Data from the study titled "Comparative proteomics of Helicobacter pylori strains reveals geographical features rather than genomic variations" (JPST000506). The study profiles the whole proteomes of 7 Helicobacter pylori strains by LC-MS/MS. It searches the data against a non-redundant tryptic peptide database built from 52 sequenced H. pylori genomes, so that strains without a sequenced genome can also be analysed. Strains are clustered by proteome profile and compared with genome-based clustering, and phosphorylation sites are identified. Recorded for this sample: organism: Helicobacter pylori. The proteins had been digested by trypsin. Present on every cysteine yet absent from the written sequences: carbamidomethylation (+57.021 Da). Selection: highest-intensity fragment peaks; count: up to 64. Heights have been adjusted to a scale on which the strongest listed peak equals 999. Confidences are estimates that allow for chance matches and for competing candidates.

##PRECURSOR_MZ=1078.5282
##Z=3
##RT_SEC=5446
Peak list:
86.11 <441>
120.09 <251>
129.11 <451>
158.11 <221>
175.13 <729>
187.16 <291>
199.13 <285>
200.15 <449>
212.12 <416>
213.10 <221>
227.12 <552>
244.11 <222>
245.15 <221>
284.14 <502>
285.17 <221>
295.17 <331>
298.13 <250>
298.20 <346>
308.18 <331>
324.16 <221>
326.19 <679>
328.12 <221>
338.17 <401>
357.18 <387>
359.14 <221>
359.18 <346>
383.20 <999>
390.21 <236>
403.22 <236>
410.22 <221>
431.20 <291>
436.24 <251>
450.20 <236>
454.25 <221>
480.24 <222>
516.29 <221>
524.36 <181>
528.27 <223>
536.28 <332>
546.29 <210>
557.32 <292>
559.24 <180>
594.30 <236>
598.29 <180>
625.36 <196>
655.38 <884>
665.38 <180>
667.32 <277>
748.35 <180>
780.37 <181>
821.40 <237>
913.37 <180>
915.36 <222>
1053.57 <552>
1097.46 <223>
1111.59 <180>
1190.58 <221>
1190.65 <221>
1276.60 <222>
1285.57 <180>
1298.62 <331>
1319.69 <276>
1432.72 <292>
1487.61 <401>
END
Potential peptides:
1. [-17.0265]-QTIGADLPEGFQTAEFLLEHGLIDMIVHR 90%
Modified residues: cyclisation to pyroglutamate on the N-terminus | Monoisotopic mass: 3232.6227 Da | Explained intensity: 20% | Cleavages seen: 7 of 28 | Neutral mass: 3232.563 Da
Peak annotations: 383.20 = b4, 655.38 = y5, 1053.57 = y9, 129.11 = imm. R, 1432.72 = y12, 1319.69 = y11, 1276.60 = y22²⁺, 1190.65 = y10